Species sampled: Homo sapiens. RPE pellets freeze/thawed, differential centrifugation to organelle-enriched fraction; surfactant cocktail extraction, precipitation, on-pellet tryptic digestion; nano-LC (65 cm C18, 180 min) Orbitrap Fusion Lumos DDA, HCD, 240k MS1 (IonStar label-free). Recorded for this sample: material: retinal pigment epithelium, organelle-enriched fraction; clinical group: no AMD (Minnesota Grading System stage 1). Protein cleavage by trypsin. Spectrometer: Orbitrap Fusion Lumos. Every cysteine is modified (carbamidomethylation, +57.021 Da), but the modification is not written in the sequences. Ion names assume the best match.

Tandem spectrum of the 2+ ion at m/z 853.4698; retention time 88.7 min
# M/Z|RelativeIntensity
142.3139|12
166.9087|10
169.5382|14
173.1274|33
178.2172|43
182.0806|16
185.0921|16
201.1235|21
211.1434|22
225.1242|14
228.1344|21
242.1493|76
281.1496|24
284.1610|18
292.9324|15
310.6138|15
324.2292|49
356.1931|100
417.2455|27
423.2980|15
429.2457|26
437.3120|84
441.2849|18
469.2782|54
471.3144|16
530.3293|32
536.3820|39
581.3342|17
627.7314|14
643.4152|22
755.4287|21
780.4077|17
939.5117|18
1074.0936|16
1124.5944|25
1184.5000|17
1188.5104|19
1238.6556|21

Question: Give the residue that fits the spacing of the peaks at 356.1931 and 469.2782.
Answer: Gap of 113.0851 observed, consistent with residue mass 113.0841 for leucine or isoleucine (L/I).

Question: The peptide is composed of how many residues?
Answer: The peptide has 15 residues.

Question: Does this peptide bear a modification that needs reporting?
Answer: Modifications to report: none.

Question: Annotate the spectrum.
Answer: 182.0806 y1 +Y, 281.1496 y2 +V, 780.4077 y7, 1124.5944 y10 +SEK, 242.1493 b2 +IQ, 356.1931 b3 +N, 469.2782 b4 +I, 225.1242 b2-NH3, 441.2849 a4

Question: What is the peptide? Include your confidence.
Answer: IQNILSEKPTVTTVY
Posterior probability: 99%